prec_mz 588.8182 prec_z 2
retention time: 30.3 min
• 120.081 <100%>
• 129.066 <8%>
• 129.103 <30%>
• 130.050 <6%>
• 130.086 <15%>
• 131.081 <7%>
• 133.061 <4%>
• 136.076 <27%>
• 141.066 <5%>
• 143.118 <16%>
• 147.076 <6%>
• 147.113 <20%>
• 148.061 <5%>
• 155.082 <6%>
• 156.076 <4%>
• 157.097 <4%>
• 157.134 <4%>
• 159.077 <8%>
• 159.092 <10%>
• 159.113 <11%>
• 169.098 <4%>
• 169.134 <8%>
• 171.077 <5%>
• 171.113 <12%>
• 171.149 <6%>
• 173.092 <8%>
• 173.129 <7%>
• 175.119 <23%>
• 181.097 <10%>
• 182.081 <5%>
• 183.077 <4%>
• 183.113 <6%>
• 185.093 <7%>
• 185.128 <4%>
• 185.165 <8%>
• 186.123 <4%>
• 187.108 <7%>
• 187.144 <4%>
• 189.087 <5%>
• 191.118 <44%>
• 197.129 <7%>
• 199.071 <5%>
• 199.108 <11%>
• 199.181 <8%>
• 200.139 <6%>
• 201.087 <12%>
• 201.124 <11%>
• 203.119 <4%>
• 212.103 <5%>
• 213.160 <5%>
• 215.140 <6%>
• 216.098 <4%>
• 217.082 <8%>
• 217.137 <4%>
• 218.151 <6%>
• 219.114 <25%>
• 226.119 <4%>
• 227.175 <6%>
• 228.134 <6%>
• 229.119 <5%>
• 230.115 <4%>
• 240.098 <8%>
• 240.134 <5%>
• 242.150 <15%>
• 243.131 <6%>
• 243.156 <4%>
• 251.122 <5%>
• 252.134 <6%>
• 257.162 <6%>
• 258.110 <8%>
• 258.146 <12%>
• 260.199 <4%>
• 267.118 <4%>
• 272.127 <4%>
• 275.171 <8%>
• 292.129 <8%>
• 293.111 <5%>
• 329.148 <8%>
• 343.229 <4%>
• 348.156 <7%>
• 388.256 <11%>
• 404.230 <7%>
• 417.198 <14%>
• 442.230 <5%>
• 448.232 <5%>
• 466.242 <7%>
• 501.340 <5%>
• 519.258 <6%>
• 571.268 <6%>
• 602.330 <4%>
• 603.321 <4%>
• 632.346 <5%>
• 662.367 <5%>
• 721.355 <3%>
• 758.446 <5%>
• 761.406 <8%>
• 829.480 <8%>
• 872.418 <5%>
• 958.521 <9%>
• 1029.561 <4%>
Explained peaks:
147.113	y1 +K
275.171	y2 +Q
388.256	y3 +I
501.340	y4 +I
758.446	y6 +EQ
829.480	y7 +A
958.521	y8 +E
1029.561	y9 +A
219.114	b2 +FA
348.156	b3 +E
129.103	y1-H2O
130.086	y1-NH3
257.162	y2-H2O
258.146	y2-NH3
191.118	a2
272.127	int AEA
329.148	int AEQ
442.230	int AEQI
120.081	immonium F
Top candidate: FAEAEQIIQK, 0.99
Modified residues: none
Theoretical neutral mass: 1175.6186 Da
Error: +2.7 ppm
Intensity explained: 37%
From protein: Solute carrier family 22 member 4 (Slc22a4, Q9Z306)
Residues: 290-299
Organism: Mus musculus
Order not fixed by the main ion series: E5-Q6

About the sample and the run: The biological material was derived from Mus musculus. Enzyme used for proteolysis: trypsin. For these measurements the instrument was Q Exactive HF and fragmentation was done by HCD.